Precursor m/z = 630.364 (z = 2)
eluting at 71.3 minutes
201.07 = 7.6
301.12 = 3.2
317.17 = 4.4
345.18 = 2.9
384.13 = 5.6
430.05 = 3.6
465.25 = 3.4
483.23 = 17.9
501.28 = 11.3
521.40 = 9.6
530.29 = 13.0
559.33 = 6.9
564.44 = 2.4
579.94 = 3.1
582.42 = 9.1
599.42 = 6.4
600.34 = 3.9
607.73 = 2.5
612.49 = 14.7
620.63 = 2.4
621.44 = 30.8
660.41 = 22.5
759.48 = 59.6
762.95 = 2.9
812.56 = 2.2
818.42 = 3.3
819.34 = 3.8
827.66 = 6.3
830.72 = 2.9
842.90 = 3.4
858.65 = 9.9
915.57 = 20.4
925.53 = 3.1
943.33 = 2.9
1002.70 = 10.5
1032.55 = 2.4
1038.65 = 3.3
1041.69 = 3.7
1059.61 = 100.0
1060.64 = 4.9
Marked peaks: none
Rank 1: unassigned

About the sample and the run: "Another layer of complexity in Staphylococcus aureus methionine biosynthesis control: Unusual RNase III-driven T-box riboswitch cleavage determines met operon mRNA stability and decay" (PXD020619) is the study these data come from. Derived from Staphylococcus aureus subsp. aureus str. Newman. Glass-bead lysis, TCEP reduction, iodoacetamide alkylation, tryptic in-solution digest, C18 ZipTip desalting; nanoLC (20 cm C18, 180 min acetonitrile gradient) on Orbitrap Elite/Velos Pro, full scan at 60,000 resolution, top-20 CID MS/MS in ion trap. Sample details: strain: Newman; material: cells; medium: chemically defined medium without methionine; treatment: methionine addition after methionine deprivation; dose: 10 mM methionine; time: 240 min after methionine addition; method: Orbitrap Elite, label-free. Cleaved with trypsin. Peptides were fragmented with CID. The fragment scans are low resolution (about ±0.5 m/z).